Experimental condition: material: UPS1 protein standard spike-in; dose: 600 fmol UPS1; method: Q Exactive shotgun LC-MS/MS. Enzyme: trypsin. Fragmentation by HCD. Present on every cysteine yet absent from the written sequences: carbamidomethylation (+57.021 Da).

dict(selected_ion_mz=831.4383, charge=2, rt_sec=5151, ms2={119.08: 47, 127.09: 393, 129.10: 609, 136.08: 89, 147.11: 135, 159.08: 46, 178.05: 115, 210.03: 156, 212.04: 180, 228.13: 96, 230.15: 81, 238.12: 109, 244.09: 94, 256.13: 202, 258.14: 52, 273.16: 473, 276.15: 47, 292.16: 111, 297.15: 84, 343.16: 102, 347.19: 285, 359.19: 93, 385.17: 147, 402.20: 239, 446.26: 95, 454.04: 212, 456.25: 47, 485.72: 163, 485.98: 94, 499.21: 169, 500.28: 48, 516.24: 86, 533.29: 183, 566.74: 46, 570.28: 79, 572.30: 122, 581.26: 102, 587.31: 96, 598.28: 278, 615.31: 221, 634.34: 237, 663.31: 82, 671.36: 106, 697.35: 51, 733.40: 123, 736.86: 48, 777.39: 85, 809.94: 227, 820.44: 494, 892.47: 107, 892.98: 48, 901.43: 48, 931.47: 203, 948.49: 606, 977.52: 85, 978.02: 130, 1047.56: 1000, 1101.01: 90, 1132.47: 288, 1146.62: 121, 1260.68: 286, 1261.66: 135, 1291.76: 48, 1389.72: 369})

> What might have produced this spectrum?
[Carbamyl]-TKENVVQSVTSVAEK, probable / TK[Carbamyl]ENVVQSVTSVAEK, unlikely
Positional isomers that this scan does not fully resolve.

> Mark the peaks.
129.10 y1-H2O, 147.11 y1, 228.13 internal VQ, 244.09 internal EN, 256.13 b2-NH3, 258.14 y2-H2O, 273.16 b2, 276.15 y2, 343.16 internal ENV, 347.19 y3, 359.19 internal TSVA, 385.17 b3-NH3, 402.20 b3, 446.26 y4, 499.21 b4-NH3, 516.24 b4, 533.29 y5, 587.31 a5, 598.28 b5-NH3, 615.31 b5, 634.34 y6, 697.35 b6-NH3, 820.44 y8, 931.47 y9-NH3, 948.49 y9, 1047.56 y10, 1146.62 y11, 1260.68 y12, 1389.72 y13

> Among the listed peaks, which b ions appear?
b2, b3, b4 and b5.